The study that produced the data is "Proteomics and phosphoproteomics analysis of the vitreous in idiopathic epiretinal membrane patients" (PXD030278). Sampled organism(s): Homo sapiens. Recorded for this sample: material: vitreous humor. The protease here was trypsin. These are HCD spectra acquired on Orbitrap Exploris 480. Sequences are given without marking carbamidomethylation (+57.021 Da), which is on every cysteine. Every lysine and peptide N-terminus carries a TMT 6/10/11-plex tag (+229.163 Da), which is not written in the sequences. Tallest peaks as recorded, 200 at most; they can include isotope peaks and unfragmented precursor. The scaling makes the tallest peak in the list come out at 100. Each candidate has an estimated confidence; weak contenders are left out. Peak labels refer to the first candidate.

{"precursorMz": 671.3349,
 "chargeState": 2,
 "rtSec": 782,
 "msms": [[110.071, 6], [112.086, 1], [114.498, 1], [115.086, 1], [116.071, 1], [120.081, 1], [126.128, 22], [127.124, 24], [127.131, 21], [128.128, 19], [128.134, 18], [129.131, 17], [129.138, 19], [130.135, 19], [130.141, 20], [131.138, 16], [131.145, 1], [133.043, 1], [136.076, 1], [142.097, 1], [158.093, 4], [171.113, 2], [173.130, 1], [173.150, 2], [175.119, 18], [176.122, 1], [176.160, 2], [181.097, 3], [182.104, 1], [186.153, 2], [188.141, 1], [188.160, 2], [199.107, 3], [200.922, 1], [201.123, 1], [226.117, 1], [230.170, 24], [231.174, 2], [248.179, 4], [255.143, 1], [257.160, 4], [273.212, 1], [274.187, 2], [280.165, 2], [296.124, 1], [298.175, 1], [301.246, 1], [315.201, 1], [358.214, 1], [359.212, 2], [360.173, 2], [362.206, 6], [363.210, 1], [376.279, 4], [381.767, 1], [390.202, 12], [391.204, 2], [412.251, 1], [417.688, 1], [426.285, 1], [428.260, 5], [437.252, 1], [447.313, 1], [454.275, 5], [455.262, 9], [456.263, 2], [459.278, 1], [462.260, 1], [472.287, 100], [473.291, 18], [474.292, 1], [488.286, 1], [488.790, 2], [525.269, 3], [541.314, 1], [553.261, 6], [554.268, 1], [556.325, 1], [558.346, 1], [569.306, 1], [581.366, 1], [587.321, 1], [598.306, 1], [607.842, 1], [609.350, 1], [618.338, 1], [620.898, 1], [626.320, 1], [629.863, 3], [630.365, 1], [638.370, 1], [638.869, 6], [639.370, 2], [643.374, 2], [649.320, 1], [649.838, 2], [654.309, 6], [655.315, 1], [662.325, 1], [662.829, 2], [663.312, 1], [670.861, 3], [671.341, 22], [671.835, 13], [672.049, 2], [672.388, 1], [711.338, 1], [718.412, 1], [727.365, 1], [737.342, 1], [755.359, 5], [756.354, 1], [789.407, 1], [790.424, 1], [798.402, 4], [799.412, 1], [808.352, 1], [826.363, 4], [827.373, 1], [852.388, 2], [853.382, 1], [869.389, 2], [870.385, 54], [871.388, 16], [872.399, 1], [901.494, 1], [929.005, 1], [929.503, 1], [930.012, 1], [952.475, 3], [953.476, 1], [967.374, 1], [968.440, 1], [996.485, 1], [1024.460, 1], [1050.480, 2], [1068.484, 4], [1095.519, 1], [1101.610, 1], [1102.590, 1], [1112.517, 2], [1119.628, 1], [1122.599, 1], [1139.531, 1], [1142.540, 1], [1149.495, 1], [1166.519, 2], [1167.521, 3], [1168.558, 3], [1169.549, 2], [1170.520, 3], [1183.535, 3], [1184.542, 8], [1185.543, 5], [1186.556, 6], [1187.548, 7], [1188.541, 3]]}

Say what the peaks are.
ion	m/z
y1 +R	175.119
y2 +V	274.187
y4 +PT	472.287
y7 +TTD	789.407
y8 +Y	952.475
b1 +C	390.202
b2 +Y	553.261
b3 +T	654.309
b4 +T	755.359
b5 +D	870.385
b7 +PT	1068.484
y1-NH3	158.093
y2-NH3	257.160
y4-H2O	454.275
y4-NH3	455.262
y5-H2O	569.306
b4-H2O	737.342
b7-H2O	1050.480
a1	362.206
a2	525.269
a3	626.320
a4	727.365
parent-H2O 2+	662.325
parent-NH3 2+	662.829
parent 2+	671.341
internal PT-CO	171.113
internal TV-CO	173.130
internal PT-H2O	181.097
internal PT	199.107
internal TV	201.123
internal PTV-H2O	280.165
internal PTV	298.175
imm R-NH3	112.086
imm C(cam)	133.043
imm Y	136.076
cleaved tag	230.170
reporter	126.128
reporter	127.124
reporter	127.131
reporter	128.128
reporter	128.134
reporter	129.131
reporter	129.138
reporter	130.135
reporter	130.141
reporter	131.138
reporter	131.145
y1 M+1	176.122
cleaved tag M+1	231.174
a1 M+1	363.210
b1 M+1	391.204
y4-NH3 M+1	456.263
y4 M+1	473.291
y4 M+2	474.292
b2 M+1	554.268
b3 M+1	655.315
b5 M+1	871.388
b5 M+2	872.399
y8 M+1	953.476

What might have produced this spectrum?
CYTTDPTVR
Reliability: 0.99

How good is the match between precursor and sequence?
The theoretical m/z is 671.3371, which gives an error of -3.3 ppm.

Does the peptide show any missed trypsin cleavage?
Zero.

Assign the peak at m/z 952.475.
Peak m/z 952.475 -> y8: the last 8 residues (YTTDPTVR), charge 1+.

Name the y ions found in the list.
y1, y2, y4, y7 and y8.